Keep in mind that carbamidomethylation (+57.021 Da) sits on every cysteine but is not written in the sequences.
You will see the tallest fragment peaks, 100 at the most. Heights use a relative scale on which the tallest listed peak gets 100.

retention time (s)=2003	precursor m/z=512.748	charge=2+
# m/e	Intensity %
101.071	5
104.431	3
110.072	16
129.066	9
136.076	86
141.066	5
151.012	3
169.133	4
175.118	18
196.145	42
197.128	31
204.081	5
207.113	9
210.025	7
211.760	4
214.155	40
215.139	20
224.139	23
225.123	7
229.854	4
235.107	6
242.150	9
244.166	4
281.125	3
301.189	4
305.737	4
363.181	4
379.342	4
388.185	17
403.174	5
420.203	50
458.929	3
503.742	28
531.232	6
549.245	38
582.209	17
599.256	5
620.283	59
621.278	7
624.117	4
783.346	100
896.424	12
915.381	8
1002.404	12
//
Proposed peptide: QLYAEGGMR
Certainty: confident
Modifications: none
Molecular formula: C43H69N13O14S
Explained intensity: 70%
Cleavages seen: 7 of 8
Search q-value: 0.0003
Measured neutral mass: 1023.481 Da
Marked peaks: y1 (175.12) | y3 (363.18) | y4 (420.20) | y5 (549.25) | y6 (620.28) | y7 (783.35) | y8 (896.42) | b2 (242.15) | y4-NH3 (403.17) | y5-H2O (531.23) | b2-H2O (224.14) | b2-NH3 (225.12) | b3-NH3 (388.19) | a1 (101.07) | a2 (214.16) | parent-H2O 2+ (503.74) | internal YA-CO (207.11) | internal YA (235.11) | imm. Y (136.08)

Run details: Proteins were digested with trypsin. The spectra come from Q Exactive, and fragmentation was by HCD.